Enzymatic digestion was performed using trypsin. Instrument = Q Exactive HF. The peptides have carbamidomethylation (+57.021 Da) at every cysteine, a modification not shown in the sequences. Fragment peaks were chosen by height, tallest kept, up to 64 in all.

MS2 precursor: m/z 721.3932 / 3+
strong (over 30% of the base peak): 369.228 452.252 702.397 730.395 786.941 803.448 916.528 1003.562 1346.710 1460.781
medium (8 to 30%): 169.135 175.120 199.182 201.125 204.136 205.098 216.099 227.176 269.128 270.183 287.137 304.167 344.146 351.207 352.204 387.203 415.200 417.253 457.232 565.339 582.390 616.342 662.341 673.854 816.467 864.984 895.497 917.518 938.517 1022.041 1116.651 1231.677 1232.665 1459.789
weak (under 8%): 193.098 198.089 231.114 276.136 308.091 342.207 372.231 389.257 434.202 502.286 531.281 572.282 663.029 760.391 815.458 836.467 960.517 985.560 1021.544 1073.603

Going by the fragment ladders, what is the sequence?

Charge 3+ and m/z 721.3932 put the neutral mass of the precursor at 2161.158 Da.

Reading from the C-terminal end, the y series starts at water plus a proton (19.018):
y2 204.136: +185.118 = a mass that would fit G + K
y3 351.207: +147.071 = F
y4 452.252: +101.045 = T
y5 565.339: +113.087 = L/I
y6 702.397: +137.058 = H
y7 803.448: +101.051 = T
y8 916.528: +113.080 = L/I
y9 1003.562: +87.034 = S
y10 1116.651: +113.089 = L/I
y11 1231.677: +115.026 = D
y12 1346.710: +115.033 = D
y13 1459.789: +113.079 = L/I
Mass difference, last y ion to MH+: 702.38 = residues not identified by this step

The b series goes from the N-terminus, and its starting value is a proton (1.007):
b? 287.137: +286.130 = residues not identified by this step
b? 434.202: +147.065 = F
b? 816.467: +382.265 = residues not identified by this step
b? 1460.781: +644.314 = residues not identified by this step

From b 434.202, y 1459.789 and the neutral mass: 269.18 = a mass that would fit L/I + R

These singly charged ions give only part of the sequence: <286.130>F<269.18>LDDLSLTHLTF<185.118>. I and L are not distinguished.

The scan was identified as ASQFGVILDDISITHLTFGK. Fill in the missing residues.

- ASQ: calculated 286.128, observed 286.130
- GVI: calculated 269.174, observed 269.18
- GK: calculated 185.116, observed 185.118
The peptide's calculated mass is 2161.142 Da.

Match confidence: 0.99
Matched peaks: 204.136 (y2), 351.207 (y3), 452.252 (y4), 565.339 (y5), 702.397 (y6), 803.448 (y7), 916.528 (y8), 1003.562 (y9), 502.286 (y9++), 1116.651 (y10), 1231.677 (y11), 616.342 (y11++), 1346.710 (y12), 673.854 (y12++), 1459.789 (y13), 730.395 (y13++), 786.941 (y14++), 836.467 (y15++), 864.984 (y16++), 938.517 (y17++), 287.137 (b3), 434.202 (b4), 816.467 (b8), 1460.781 (b14), 985.560 (y9-H2O), 269.128 (b3-H2O), 572.282 (b6-H2O), 198.089 (internal SQ-H2O), 199.182 (internal IL-CO), 201.125 (internal IS), 205.098 (internal FG), 216.099 (internal SQ), 227.176 (internal IL), 270.183 (internal GVI), 276.136 (internal QF), 304.167 (internal FGV), 342.207 (internal ILD), 344.146 (internal LDD), 417.253 (internal FGVI), 457.232 (internal ILDD)